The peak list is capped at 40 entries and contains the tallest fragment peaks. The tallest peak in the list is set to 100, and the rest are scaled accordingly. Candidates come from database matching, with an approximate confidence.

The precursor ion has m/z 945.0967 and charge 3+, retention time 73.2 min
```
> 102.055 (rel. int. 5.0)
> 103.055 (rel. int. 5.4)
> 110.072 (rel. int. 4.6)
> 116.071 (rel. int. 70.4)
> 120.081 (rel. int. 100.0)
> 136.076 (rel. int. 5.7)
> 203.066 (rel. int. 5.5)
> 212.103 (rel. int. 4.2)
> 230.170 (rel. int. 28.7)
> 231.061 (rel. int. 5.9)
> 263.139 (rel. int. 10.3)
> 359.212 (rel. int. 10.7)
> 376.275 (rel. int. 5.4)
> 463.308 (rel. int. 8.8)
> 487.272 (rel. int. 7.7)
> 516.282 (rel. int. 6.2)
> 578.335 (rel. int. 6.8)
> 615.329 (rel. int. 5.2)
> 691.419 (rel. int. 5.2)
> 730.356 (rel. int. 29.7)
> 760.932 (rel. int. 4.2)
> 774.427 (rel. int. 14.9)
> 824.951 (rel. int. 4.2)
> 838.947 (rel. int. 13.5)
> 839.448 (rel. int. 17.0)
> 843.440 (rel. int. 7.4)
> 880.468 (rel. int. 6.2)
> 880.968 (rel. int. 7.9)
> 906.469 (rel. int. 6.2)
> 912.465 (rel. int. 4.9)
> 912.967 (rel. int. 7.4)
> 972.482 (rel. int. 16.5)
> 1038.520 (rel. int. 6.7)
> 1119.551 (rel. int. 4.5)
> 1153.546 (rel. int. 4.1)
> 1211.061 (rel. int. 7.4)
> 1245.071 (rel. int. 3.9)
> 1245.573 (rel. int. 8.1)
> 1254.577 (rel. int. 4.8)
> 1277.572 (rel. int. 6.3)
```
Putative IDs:
1. [+229.1629]-EQQDLEFAK[+229.1629]EM[+15.9949]AEDDDDSFP | 99%
Mods: a TMT 6/10/11-plex tag on the N-terminus, a TMT 6/10/11-plex tag on K9 and oxidation on M11; Molecular formula: C115[13C]8H183N25[15N]2O47S; Theoretical neutral mass: 2832.2689 Da; Precursor error: -0.2 ppm; Matched intensity: 76%; Bonds covered: 12 of 19; Taxon: Mus musculus; Stretches of unproven order: A8-K9, A12-S18
Fragment annotation:
y1	116.071
y2	263.139
b1	359.212
b2	487.272
b3	615.329
b4	730.356
b5	843.440
b6	972.482
b7	1119.551
b9²⁺	774.427
b10²⁺	838.947
b11²⁺	912.465
b18-NH3²⁺	1277.572
internal DS	203.066
internal DD	231.061
imm E	102.055
imm F	120.081
tag ion	230.170
b10²⁺+i	839.448
b11²⁺+i	912.967

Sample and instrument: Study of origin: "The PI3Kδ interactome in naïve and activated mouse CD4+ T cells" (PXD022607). The sample comes from Mus musculus. Recorded for this sample: material: CD4+ T cell blasts; extract: streptavidin affinity purification; mixed: p110δ-AviTag vs control pull-down, unstimulated vs TCR-stimulated. Enzymatic digestion was performed using trypsin. Instrument and fragmentation method: Q Exactive Plus, HCD.